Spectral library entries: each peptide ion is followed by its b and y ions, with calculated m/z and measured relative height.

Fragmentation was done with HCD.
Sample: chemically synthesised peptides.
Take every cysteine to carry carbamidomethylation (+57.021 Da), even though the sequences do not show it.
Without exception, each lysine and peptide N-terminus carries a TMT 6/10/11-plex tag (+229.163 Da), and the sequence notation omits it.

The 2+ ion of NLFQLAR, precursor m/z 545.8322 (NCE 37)
175.119 (0.950) <y1>
246.156 (0.080) <y2>
344.213 (0.380) <b1>
359.240 (0.070) <y3>
457.297 (0.630) <b2>
487.299 (0.070) <y4>
604.366 (0.640) <b3>
634.367 (0.180) <y5>
732.424 (1.000) <b4>
747.451 (0.200) <y6>
845.508 (0.360) <b5>
916.545 (0.220) <b6>

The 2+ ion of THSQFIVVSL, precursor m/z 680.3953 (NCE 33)
132.102 (0.020) <y1>
219.134 (0.100) <y2>
318.202 (0.020) <y3>
415.722 (1.000) <b5++>
468.277 (0.020) <b2>
472.264 (0.790) <b6++>
521.798 (0.340) <b7++>
555.309 (0.030) <b3>
571.332 (0.030) <b8++>
614.848 (0.030) <b9++>
683.367 (0.050) <b4>
830.436 (0.100) <b5>
943.520 (0.110) <b6>
1042.588 (0.070) <b7>
1141.657 (0.020) <b8>

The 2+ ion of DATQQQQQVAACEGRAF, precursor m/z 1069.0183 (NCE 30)
345.197 (1.000) <b1>
416.234 (0.333) <b2>
450.246 (0.667) <y4>
517.282 (0.333) <b3>
579.289 (0.333) <y5>
645.341 (0.333) <b4>
739.319 (0.333) <y6>
773.399 (0.333) <b5>
810.356 (0.333) <y7>
881.393 (0.667) <y8>
901.458 (0.667) <b6>
950.960 (1.000) <b15++>
980.462 (0.333) <y9>
986.479 (0.333) <b16++>
1157.575 (0.333) <b8>
1256.643 (0.667) <b9>

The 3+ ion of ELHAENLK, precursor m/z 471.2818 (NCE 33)
302.205 (0.010) <y3++>
305.182 (0.980) <b3++>
340.700 (0.220) <b4++>
359.213 (0.400) <b1>
376.276 (0.700) <y1>
405.221 (0.160) <b5++>
462.243 (0.100) <b6++>
470.774 (0.020) <y6++>
472.297 (1.000) <b2>
489.360 (0.260) <y2>
518.785 (0.010) <b7++>
603.403 (0.290) <y3>
609.356 (0.190) <b3>
680.393 (0.030) <b4>
732.445 (0.160) <y4>
803.482 (0.070) <y5>
809.435 (0.010) <b5>

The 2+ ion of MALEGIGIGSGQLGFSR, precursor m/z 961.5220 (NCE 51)
175.119 (0.270) <y1>
262.151 (0.070) <y2>
361.211 (1.000) <b1>
409.219 (0.040) <y3>
432.248 (0.750) <b2>
466.241 (0.050) <y4>
545.332 (0.240) <b3>
579.325 (0.030) <y5>
674.374 (0.200) <b4>
731.396 (0.280) <b5>
764.405 (0.010) <y7>
844.480 (0.040) <b6>
901.501 (0.080) <b7>

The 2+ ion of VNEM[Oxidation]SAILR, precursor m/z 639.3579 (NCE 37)
175.119 (1.000) <y1>
288.203 (0.100) <y2>
329.239 (0.340) <b1>
401.287 (0.050) <y3>
443.282 (0.150) <b2>
472.324 (0.230) <y4>
559.356 (0.160) <y5>
572.324 (0.390) <b3>
719.360 (0.040) <b4>
806.392 (0.060) <b5>
877.429 (0.170) <b6>
949.477 (0.050) <y8>
990.513 (0.100) <b7>

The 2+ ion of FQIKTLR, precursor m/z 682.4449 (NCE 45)
175.119 (0.800) <y1>
288.203 (0.130) <y2>
377.239 (0.560) <b1>
389.251 (0.100) <y3>
488.323 (0.070) <b4++>
505.297 (1.000) <b2>
538.847 (0.080) <b5++>
595.389 (0.040) <b6++>
618.381 (0.350) <b3>
746.509 (0.140) <y4>
859.593 (0.090) <y5>
975.639 (0.080) <b4>
987.651 (0.150) <y6>
1076.687 (0.030) <b5>

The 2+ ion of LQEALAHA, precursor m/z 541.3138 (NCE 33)
227.114 (0.830) <y2>
298.151 (0.170) <y3>
343.254 (0.060) <b1>
411.235 (0.030) <y4>
471.313 (0.060) <b2>
482.272 (0.030) <y5>
496.790 (0.230) <b7++>
600.355 (0.190) <b3>
671.393 (0.440) <b4>
784.477 (0.590) <b5>
855.514 (1.000) <b6>